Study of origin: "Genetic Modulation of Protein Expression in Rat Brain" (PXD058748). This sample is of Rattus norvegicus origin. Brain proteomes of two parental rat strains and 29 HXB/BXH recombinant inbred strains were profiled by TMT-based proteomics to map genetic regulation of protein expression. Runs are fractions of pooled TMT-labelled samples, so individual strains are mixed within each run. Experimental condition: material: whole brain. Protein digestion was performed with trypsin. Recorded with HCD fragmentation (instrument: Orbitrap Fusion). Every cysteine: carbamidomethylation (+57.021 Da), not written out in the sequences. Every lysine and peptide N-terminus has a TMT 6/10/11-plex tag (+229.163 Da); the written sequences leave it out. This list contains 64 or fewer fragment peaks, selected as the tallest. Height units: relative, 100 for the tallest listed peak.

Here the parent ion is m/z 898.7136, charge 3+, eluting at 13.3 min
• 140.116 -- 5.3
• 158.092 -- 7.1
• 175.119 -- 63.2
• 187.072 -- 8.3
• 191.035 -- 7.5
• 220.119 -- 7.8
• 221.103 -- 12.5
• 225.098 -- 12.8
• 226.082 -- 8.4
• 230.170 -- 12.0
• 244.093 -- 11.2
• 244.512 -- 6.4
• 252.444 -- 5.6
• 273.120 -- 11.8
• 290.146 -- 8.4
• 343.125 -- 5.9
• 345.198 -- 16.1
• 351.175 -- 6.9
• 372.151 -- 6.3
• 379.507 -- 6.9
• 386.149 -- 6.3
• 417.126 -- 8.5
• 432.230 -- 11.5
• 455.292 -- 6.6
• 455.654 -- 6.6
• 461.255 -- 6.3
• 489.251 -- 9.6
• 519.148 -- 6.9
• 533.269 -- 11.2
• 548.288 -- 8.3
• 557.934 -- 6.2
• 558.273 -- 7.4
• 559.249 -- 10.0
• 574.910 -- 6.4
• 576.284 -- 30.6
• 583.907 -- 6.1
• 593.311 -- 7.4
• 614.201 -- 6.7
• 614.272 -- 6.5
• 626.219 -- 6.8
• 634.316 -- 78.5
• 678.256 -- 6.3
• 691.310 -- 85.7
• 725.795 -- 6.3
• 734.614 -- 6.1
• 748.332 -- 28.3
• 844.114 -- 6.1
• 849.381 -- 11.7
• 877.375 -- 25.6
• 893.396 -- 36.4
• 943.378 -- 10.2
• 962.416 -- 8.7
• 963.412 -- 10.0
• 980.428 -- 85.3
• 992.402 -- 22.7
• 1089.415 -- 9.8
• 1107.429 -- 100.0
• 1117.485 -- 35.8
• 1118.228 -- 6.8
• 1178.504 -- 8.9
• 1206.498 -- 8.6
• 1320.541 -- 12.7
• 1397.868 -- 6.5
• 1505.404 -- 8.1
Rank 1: DSGSDGEDDVNEQHSGSDTGSVDR (confidence 0.99)
Chemical formula: C100[13C]4H161N32[15N]O51
Intensity explained: 82%
Bonds covered: 18 of 23
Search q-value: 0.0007
Protein match: Protein IWS1 homolog (Iws1, Q3SWT4)
Precursor neutral mass: 2693.119 Da
Residues the ladder does not order: E12-Q13, G16-D18, G20-V22
Peak identities: 175.119: y1, 290.146: y2, 533.269: y5, 634.316: y6, 893.396: y9, 980.428: y10, 1117.485: y11, 559.249: y11^2+, 345.198: b1, 432.230: b2, 489.251: b3, 576.284: b4, 691.310: b5, 748.332: b6, 877.375: b7, 992.402: b8, 1107.429: b9, 1206.498: b10, 1320.541: b11, 158.092: y1-NH3, 273.120: y2-NH3, 962.416: y10-H2O, 963.412: y10-NH3, 614.272: y12-H2O^2+, 558.273: b4-H2O, 1089.415: b9-H2O, 461.255: a3, 548.288: a4, 849.381: a7, 1178.504: a10, 187.072: internal GE, 225.098: internal HS, 226.082: internal NE-H2O, 244.093: internal NE, 372.151: internal NEQ, 417.126: internal DGED, 230.170: tag ion